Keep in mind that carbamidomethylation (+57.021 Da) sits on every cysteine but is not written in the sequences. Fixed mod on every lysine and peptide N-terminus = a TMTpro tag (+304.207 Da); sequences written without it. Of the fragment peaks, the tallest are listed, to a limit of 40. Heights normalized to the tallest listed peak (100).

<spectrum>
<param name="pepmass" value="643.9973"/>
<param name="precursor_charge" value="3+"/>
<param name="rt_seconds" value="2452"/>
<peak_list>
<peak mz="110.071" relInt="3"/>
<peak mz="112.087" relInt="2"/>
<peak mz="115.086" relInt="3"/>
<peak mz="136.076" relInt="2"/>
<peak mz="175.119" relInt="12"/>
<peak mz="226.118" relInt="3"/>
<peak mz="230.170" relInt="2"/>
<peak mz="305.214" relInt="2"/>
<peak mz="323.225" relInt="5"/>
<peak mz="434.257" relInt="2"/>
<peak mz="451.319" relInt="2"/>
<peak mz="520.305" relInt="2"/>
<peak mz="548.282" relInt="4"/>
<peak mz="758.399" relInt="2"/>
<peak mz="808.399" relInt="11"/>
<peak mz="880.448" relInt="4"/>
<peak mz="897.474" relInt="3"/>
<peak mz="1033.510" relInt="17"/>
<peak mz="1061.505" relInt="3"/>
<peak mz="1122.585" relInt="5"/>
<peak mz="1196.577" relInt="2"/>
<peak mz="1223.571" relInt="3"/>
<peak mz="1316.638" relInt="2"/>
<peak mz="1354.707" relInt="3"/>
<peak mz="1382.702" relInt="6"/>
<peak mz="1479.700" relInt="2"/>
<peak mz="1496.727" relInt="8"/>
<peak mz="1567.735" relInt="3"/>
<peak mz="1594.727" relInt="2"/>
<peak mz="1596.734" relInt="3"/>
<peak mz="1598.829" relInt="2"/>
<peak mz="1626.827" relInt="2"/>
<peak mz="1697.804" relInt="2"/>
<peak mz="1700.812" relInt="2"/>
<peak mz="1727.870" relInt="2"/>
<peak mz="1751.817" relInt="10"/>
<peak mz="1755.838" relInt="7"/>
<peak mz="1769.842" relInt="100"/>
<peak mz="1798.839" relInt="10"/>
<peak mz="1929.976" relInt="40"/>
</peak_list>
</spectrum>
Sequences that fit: {"EYSGRPQPYPFER": "confident, 99%"}
PTMs: only the fixed ones | Molecular formula: C82[13C]7H129N21[15N]2O25 | Calculated mass: 1928.9706 Da | Error: -0.2 ppm | Intensity explained: 44% | Bond coverage: 7 of 12 | From protein: Mitochondrial coenzyme A transporter SLC25A42 (Slc25a42, P0C546) | Location: 217-229 | Protein's organism: Rattus norvegicus | Residues whose order the peaks leave open: Y2-R5, P6-Q7, P8-Y9
Peaks accounted for:
| m/z | ion |
|---|---|
| 1929.98 | parent |
| 1033.51 | y8 |
| 175.12 | y1 |
| 808.40 | y6 |
| 1496.73 | y12 |
| 1382.70 | b9 |
| 1122.59 | b7 |
| 548.28 | y4 |
| 880.45 | b5-NH3 |
| 1354.71 | a9 |
| 897.47 | b5 |
| 226.12 | y3²⁺ |
| 1479.70 | y12-NH3 |
| 434.26 | b1 |
| 1316.64 | y11-NH3 |
| 1626.83 | b11 |
| 1598.83 | a11 |
| 112.09 | immonium R-NH3 |
| 305.21 | tag ion |
| 136.08 | immonium Y |

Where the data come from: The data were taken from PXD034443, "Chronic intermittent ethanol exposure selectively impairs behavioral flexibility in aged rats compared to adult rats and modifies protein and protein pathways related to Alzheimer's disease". The sample is from Rattus norvegicus. Sample details: material: hippocampus; time: aged (70 weeks old at start); tmt mix: ethanol gavage and water gavage rats; fraction: 20. Peptides were generated by digestion with trypsin. Measured on Q Exactive HF.